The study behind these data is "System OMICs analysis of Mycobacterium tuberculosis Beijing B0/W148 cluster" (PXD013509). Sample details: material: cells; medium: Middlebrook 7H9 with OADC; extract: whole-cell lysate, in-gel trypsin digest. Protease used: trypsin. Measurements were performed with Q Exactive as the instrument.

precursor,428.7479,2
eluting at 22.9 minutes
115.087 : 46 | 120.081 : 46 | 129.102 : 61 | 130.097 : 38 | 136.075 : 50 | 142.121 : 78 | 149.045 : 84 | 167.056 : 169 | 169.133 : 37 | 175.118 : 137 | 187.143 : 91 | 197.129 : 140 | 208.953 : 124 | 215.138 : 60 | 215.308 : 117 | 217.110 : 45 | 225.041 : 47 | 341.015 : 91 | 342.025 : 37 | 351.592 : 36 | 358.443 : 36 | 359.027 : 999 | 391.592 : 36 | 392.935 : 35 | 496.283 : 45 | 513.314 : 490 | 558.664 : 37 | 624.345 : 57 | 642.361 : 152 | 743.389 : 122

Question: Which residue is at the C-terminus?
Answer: Arginine, symbol R.

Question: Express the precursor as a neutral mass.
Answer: 855.481 Da, found by subtracting 1.00728 from the m/z and multiplying the difference by 2.

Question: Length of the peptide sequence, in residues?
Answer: 7 amino acid residues.

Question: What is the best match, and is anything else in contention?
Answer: LTEPQLR (prob. 90%)

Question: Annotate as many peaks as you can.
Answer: 175.118 [y1]; 513.314 [y4]; 642.361 [y5]; 215.138 [b2]; 496.283 [y4-NH3]; 624.345 [y5-H2O]; 197.129 [b2-H2O]; 187.143 [a2]